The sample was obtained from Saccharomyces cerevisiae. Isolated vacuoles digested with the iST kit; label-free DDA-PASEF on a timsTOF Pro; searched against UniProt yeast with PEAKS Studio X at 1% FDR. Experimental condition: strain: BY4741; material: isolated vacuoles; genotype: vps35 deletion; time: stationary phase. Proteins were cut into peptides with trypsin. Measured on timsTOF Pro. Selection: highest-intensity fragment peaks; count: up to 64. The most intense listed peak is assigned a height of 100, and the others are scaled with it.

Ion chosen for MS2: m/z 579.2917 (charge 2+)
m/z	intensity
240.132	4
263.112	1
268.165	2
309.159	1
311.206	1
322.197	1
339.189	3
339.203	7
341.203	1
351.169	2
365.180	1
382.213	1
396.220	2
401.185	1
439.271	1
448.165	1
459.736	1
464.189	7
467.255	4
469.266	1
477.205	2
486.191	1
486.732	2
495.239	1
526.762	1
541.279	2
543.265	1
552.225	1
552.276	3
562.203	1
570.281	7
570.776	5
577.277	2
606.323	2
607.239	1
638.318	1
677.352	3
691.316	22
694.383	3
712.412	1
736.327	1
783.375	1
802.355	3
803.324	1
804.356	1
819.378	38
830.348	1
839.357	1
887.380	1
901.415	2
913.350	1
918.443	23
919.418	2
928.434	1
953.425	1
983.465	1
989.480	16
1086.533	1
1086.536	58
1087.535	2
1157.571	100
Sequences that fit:
#1 APAVQNLC[Carbamidomethyl]ER (0.99)
Mods: carbamidomethylation on C8
Elemental formula: C47H80N16O16S
Calculated monoisotopic mass: 1156.5659 Da
Explained intensity: 86%
Bond coverage: 8 of 9
Protein match: GTP-binding protein YPT53 (YPT53, P36019)
Protein's organism: Saccharomyces cerevisiae
Precursor neutral mass: 1156.569 Da
Residues whose order the peaks leave open: C8-E9
Peak labels:
240.132	4	b3
263.112	1	unknown
268.165	2	int PAV
309.159	1	unknown
311.206	1	a4
322.197	1	unknown
339.189	3	unknown
339.203	7	b4
341.203	1	unknown
351.169	2	unknown
365.180	1	unknown
382.213	1	unknown
396.220	2	int PAVQ
401.185	1	y6-H2O^2
439.271	1	unknown
448.165	1	unknown
459.736	1	unknown
464.189	7	y3
467.255	4	b5
469.266	1	unknown
477.205	2	unknown
486.191	1	unknown
486.732	2	y8-NH3^2
495.239	1	y8^2
526.762	1	unknown
541.279	2	unknown
543.265	1	unknown
552.225	1	unknown
552.276	3	unknown
562.203	1	unknown
570.281	7	parent-H2O^2
570.776	5	parent-NH3^2
577.277	2	y4
606.323	2	unknown
607.239	1	unknown
638.318	1	unknown
677.352	3	b7-NH3
691.316	22	y5
694.383	3	b7
712.412	1	unknown
736.327	1	unknown
783.375	1	unknown
802.355	3	y6-NH3
803.324	1	unknown
804.356	1	unknown
819.378	38	y6
830.348	1	unknown
839.357	1	unknown
887.380	1	unknown
901.415	2	y7-NH3
913.350	1	unknown
918.443	23	y7
919.418	2	unknown
928.434	1	unknown
953.425	1	unknown
983.465	1	b9
989.480	16	y8
1086.533	1	unknown
1086.536	58	y9
1087.535	2	y9 13C
1157.571	100	parent